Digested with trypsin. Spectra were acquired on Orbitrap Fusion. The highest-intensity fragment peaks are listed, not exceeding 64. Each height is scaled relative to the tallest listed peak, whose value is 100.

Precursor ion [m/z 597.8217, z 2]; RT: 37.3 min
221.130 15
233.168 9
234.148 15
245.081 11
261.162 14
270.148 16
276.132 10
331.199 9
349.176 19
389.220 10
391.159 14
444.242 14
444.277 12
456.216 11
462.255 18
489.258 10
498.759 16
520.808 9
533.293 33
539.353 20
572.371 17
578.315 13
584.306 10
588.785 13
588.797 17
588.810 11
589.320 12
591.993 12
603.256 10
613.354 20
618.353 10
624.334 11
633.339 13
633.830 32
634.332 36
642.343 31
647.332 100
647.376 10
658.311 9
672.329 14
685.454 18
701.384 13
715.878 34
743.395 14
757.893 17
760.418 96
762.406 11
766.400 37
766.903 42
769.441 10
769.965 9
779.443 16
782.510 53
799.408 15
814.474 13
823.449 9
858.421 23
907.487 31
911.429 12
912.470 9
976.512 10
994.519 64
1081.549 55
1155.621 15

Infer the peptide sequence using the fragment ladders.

Precursor m/z = 597.8217, charge = 2+, neutral mass = 1193.629 Da.

y ladder, read from the C-terminal end, beginning with water plus a proton (19.018):
y2 234.148: +215.130 = a gap consistent with K + S
y3 349.176: +115.028 = D
y4 462.255: +113.079 = L/I
y5 533.293: +71.038 = A
y6 647.332: +114.039 = N
y7 760.418: +113.086 = L/I
y8 907.487: +147.069 = F
y9 994.519: +87.032 = S
y10 1081.549: +87.030 = S
Intact peptide (MH+) less the final y ion: 113.09 = L/I

Together the steps give LSSFLNALD[gap 215.130], with each open stretch written as its mass. L is written for L/I.

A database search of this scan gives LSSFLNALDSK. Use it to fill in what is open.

215.130 = SK (calculated 215.127)
Whole peptide: calculated 1193.629 Da, measured 1193.629.

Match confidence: almost certain
Peak identities: y2 +SK at 234.15; y3 +D at 349.18; y4 +L at 462.26; y5 +A at 533.29; y6 +N at 647.33; y7 +L at 760.42; y8 +F at 907.49; y9 +S at 994.52; y10 +S at 1081.55; y4-H2O at 444.24; y7-NH3 at 743.40; y9-H2O at 976.51; b3-H2O at 270.15; precursor-H2O²⁺ at 588.81